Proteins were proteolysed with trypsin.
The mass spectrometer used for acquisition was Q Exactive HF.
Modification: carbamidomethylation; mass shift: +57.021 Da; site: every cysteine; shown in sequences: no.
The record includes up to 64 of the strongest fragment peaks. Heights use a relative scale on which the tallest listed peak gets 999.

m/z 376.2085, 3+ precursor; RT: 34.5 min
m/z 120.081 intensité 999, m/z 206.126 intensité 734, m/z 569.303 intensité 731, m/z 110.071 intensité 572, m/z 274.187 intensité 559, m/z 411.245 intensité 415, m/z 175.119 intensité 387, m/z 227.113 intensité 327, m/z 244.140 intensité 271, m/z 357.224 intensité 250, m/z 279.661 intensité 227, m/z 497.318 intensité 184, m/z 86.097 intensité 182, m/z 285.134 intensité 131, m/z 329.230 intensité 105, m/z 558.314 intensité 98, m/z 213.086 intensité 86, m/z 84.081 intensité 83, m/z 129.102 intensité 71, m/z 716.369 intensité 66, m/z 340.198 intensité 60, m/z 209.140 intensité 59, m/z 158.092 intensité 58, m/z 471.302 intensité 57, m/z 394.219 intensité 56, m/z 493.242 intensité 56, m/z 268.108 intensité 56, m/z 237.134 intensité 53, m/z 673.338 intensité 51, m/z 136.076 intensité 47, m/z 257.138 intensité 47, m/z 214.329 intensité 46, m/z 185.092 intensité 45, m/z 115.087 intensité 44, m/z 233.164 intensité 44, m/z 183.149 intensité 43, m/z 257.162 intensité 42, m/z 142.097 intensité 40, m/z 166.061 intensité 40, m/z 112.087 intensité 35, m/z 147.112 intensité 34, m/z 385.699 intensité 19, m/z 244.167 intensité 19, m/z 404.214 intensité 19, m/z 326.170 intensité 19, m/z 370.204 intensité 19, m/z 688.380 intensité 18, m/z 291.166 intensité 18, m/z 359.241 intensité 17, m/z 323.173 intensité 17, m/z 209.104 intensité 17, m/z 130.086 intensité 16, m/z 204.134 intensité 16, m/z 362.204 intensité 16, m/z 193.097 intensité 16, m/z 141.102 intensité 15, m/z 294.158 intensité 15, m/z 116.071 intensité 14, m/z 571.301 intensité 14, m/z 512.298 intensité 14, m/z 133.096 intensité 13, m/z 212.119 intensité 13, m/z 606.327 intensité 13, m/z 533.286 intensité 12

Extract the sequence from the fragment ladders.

The precursor's neutral mass is 1125.604 Da, given m/z 376.2085 and charge 3+.

y series, read from the C-terminus, starting from water plus a proton (19.018):
y1 175.119: +156.101 = R
y2 274.187: +99.068 = V
y3 411.245: +137.058 = H
y4 558.314: +147.069 = F
y5 673.338: +115.024 = D
Delta mass, final y ion to intact peptide (MH+): 453.27 = unidentified residues

b ions in order from the N-terminus, measured from a proton (1.007):
b2 244.140: +243.133 = perhaps D + K, or R + S (order unknown)
b3 357.224: +113.084 = L/I
b5 569.303: +212.079 = perhaps D + P (order unknown)
b6 716.369: +147.066 = F
From the final b ion to the whole peptide (MH+ minus water): 392.23 = unidentified residues

From b 357.224, y 673.338 and the neutral mass: 97.06 = P

That gives {243.133}LPDFHVR; these steps do not settle the rest. Any L could be I.

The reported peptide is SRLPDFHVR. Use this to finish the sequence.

- SR: calculated 243.133, observed 243.133
Peptide mass: 1125.604 Da (calculated).

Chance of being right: 99%
What each peak is:
- 86.097: immonium L/I
- 110.071: immonium H
- 112.087: immonium R-NH3
- 120.081: immonium F
- 158.092: y1-NH3
- 175.119: y1
- 185.092: int PD-CO
- 206.126: y3²⁺
- 209.140: int HV-CO
- 213.086: int PD
- 227.113: b2-NH3
- 237.134: int HV
- 244.140: b2
- 257.138: int FH-CO
- 257.162: y2-NH3
- 274.187: y2
- 279.661: y4²⁺
- 285.134: int FH
- 326.170: int LPD
- 329.230: a3
- 340.198: b3-NH3
- 357.224: b3
- 370.204: prec-H2O³⁺
- 385.699: y6²⁺
- 394.219: y3-NH3
- 411.245: y3
- 558.314: y4
- 569.303: b5
- 673.338: y5
- 688.380: a6
- 716.369: b6
Probable second peptide in the scan: FLMASGK, charge 2, m/z 377.20; its peaks: y1 147.112, y2 204.134, y3 291.166, y4 362.204, y5 493.242, y6 606.327